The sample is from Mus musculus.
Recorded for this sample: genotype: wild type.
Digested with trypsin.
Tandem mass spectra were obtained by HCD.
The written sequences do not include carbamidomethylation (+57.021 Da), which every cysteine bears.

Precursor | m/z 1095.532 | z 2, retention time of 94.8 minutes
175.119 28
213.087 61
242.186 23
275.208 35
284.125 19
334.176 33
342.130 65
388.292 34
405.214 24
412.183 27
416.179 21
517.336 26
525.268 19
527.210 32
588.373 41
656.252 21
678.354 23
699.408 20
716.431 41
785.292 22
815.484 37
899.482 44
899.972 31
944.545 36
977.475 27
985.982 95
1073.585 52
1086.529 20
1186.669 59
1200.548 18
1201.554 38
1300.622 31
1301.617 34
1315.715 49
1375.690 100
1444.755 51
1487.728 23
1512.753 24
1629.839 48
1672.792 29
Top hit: GYLAICHPEEQQLSFIER (90%)
Formula: C97H148N26O30S | Intensity explained: 18% | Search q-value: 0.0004 | Protein: Transformation/transcription domain-associated protein (Trrap, Q80YV3) | Protein positions: 1588-1605 | Taxon: Mus musculus
Explained peaks: 175.119 [y1]; 334.176 [b3]; 405.214 [b4]; 1086.529 [parent-H2O(2+)]; 1375.690 [y11]; 1512.753 [y12]; 1672.792 [y13]
Probably co-isolated: MSPDEGQEELEEVQAELKK, charge 2, m/z 1095.02; its peaks: 275.208 [y2]; 388.292 [y3]; 517.336 [y4]; 588.373 [y5]; 716.431 [y6]; 944.545 [y8]; 1073.585 [y9]; 1186.669 [y10]; 1315.715 [y11]; 1444.755 [y12]; 1629.839 [y14]